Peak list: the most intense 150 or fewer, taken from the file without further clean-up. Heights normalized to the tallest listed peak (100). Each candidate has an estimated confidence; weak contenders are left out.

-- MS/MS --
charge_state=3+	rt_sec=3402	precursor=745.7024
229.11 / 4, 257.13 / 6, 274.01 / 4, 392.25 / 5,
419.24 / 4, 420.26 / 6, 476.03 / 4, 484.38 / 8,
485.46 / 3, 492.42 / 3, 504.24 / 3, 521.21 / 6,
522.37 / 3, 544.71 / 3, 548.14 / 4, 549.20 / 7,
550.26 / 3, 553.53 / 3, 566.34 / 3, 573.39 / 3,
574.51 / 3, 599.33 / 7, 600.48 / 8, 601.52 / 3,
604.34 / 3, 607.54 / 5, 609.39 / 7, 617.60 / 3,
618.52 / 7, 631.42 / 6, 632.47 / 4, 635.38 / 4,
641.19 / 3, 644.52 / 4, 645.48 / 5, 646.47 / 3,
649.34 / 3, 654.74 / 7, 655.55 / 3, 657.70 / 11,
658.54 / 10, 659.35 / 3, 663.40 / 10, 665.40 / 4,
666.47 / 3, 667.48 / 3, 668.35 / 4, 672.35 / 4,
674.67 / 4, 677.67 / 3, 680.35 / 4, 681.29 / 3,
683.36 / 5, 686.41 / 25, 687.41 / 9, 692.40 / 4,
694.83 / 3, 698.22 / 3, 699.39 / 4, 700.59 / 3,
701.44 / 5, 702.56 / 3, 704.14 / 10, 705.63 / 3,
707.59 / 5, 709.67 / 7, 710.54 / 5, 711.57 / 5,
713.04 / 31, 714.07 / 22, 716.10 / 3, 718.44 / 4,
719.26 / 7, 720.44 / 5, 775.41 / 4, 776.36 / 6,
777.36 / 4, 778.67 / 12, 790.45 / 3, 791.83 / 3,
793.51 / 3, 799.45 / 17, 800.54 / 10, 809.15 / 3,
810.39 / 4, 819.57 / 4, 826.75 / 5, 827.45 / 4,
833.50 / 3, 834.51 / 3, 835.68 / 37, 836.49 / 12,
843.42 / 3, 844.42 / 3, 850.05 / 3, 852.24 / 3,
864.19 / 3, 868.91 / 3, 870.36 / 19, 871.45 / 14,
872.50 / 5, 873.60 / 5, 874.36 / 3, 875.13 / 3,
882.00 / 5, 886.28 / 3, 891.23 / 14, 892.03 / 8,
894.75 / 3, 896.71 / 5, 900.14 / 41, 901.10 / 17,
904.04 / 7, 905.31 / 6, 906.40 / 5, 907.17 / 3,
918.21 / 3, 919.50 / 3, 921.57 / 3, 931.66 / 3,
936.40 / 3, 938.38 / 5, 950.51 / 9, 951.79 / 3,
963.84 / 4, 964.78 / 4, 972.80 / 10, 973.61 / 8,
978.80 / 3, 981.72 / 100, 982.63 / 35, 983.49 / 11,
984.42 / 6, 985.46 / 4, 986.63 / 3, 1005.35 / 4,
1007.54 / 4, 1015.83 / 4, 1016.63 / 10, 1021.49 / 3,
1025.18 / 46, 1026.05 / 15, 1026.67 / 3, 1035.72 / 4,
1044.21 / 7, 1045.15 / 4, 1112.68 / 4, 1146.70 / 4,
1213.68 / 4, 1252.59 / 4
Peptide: WSYENLQTTEIALSDHISK (prob. 99%)
PTMs: none
Calculated monoisotopic mass: 2234.0855 Da
Precursor error: -0.1 ppm
Intensity explained: 38%
Cleavages seen: 12 of 18
Protein: 40S ribosomal protein S5 (TCDM_14216, V5BRX6)
Location: 12-30
Observed mass: 2234.085 Da
Residues the ladder does not order: L6-Q7, T9-E10, D15-K19
Ions assigned:
b2	274.01
y5	599.33
y12++	657.70
b5	680.35
y6	686.41
y6 M+1	687.41
y13-H2O++	713.04
y14++	778.67
y7	799.45
y7 M+1	800.54
y15++	835.68
y8	870.36
y16-H2O++	891.23
y16++	900.14
y17-H2O++ or y17-NH3++	972.80
y17++	981.72
y18++	1025.18
y11	1213.68
b10	1252.59

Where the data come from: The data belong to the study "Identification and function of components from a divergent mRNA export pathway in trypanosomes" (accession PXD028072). organism=Trypanosoma cruzi Dm28c. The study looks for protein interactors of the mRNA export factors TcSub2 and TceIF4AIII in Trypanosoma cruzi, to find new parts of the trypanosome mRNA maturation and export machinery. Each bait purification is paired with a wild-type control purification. Affinity-purified proteins were run into 4–12% NuPAGE gel, silver-stained, excised and digested in-gel with trypsin; peptides were analysed by nano LC-MS/MS on C18 with an Orbitrap (data-dependent CID). Digestion: trypsin. Acquisition was done on LTQ Orbitrap XL ETD. Fragment m/z values are accurate only to about 0.5.